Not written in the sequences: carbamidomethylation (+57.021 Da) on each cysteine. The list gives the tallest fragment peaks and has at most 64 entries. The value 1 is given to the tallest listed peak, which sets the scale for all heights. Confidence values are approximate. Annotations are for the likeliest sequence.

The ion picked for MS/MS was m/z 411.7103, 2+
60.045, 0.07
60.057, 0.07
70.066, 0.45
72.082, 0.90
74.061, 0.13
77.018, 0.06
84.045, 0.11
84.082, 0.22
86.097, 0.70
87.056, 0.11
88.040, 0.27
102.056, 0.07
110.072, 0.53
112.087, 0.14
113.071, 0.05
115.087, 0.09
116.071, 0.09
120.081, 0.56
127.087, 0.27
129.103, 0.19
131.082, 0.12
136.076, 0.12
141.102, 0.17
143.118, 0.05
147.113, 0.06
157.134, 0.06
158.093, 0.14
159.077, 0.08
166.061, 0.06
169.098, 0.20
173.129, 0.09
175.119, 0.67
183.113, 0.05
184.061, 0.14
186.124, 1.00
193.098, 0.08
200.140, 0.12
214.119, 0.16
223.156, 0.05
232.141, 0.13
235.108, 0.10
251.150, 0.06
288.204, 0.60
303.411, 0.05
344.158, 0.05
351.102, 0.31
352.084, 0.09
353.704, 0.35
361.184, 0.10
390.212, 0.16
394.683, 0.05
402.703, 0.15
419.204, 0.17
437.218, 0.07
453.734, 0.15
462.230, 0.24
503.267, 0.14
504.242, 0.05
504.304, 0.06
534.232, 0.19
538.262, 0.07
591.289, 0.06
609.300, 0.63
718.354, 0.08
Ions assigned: imm V 72.08 | imm T 74.06 | imm E-H2O 84.05 | a1 87.06 | imm E 102.06 | imm R-NH3 112.09 | imm F 120.08 | y1-NH3 158.09 | y1 175.12 | a2 186.12 | b2 214.12 | b3-NH3 344.16 | b3 361.18 | precursor-H2O++ 402.70 | y5-H2O 591.29 | y5 609.30
Candidate: NVFTGER
Est. probability: 0.90
PTMs: none; Molecular formula: C35H55N11O12; Error: +3.5 ppm; Protein: Similar to maltooligosyl trehalose synthase treY (treY, A0A0S4KWW6); Protein positions: 960-966; Taxon: Candidatus Nitrospira; Observed mass: 821.406 Da; Order taken from the database: N1-V2, T4-E6

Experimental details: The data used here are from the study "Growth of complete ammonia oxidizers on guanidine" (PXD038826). Sample source (organism): Candidatus Nitrospira inopinata. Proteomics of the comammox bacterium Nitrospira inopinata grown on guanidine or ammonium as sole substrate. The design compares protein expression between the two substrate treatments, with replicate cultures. Protease for the digest: trypsin. Acquired on Q Exactive HF with HCD.